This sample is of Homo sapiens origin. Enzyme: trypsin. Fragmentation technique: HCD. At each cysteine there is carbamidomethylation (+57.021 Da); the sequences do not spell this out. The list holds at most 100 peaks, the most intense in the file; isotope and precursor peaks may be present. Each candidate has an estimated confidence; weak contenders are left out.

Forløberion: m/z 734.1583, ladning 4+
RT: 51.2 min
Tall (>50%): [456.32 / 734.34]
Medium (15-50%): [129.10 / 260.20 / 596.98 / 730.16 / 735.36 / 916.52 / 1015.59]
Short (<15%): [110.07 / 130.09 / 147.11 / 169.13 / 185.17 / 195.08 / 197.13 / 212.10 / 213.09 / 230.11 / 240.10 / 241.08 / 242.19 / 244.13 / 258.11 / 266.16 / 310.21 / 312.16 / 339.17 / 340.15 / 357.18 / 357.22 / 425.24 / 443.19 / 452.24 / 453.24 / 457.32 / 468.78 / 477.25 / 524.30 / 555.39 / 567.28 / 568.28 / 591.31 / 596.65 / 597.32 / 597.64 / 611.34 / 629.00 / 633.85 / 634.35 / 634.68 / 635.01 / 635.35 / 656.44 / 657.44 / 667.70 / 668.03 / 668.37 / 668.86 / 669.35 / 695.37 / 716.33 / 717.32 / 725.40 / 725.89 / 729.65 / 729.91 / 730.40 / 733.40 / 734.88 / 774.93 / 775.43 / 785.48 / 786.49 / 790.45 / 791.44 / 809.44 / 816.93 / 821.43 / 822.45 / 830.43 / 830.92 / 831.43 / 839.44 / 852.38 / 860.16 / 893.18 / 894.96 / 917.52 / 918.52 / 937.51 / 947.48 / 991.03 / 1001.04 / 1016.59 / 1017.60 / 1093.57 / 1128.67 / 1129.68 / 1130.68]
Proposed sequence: QEVIDKLKEEAEQHKIVMETVPVLK
Match confidence: 99%
Close rivals: none
PTMs: none
Calculated mass: 2932.5943 Da
Error: +3.3 ppm
Bond coverage: 12 of 24
Protein's organism: Homo sapiens
What each peak is:
H immonium 110.07
y1-H2O 129.10
y1-NH3 130.09
y1 147.11
internal VP-CO 169.13
internal VP 197.13
a2 230.11
b2-H2O 240.10
b2-NH3 241.08
y2-H2O 242.19
internal DK 244.13
b2 258.11
y2 260.20
internal HK 266.16
internal PVL 310.21
b3-H2O 339.17
b3-NH3 340.15
b3 357.18
internal IDK 357.22
b4-NH3 453.24
y4 456.32
y4 iso1 457.32
b8-H2O 2+ 468.78
y5 555.39
b5-H2O 567.28
b5-H2O iso1 568.28
b11-NH3 2+ 633.85
y6 656.44
y6 iso1 657.44
b6-H2O 695.37
precursor-H2O 4+ 729.65
precursor-NH3 4+ 729.91
precursor-NH3 4+ iso1 730.16
precursor-NH3 4+ iso2 730.40
y7 785.48
y7 iso1 786.49
b7-NH3 809.44
b14-H2O 2+ 830.43
b14-NH3 2+ 830.92
b14 2+ 839.44
b15-NH3 2+ 894.96
y8 916.52
y8 iso1 917.52
y8 iso2 918.52
b17-NH3 2+ 1001.04
y9 1015.59
y9 iso1 1016.59
y9 iso2 1017.60
y10 1128.67
y10 iso1 1129.68
y10 iso2 1130.68